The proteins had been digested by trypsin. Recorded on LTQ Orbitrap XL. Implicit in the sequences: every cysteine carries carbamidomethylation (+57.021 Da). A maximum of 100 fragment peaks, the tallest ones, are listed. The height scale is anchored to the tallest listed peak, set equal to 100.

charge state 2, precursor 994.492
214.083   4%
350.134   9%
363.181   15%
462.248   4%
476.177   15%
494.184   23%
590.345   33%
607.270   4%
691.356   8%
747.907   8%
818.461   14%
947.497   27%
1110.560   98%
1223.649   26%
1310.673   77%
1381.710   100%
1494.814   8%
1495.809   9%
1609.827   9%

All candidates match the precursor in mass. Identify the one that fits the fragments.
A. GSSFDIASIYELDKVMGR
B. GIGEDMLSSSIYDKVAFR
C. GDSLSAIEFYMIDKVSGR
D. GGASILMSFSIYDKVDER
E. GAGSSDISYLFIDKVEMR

A

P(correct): 0.99
Fragment ions: 214.083 -> b_3-H2O, 350.134 -> internal SFD, 363.181 -> y_3, 462.248 -> y_4, 476.177 -> b_5-H2O, 494.184 -> b_5, 590.345 -> y_5, 607.270 -> b_6, 691.356 -> y_12 2+, 747.907 -> y_13 2+, 818.461 -> y_7, 947.497 -> y_8, 1110.560 -> y_9, 1223.649 -> y_10, 1310.673 -> y_11, 1381.710 -> y_12, 1494.814 -> y_13, 1495.809 -> y_13 isotope, 1609.827 -> y_14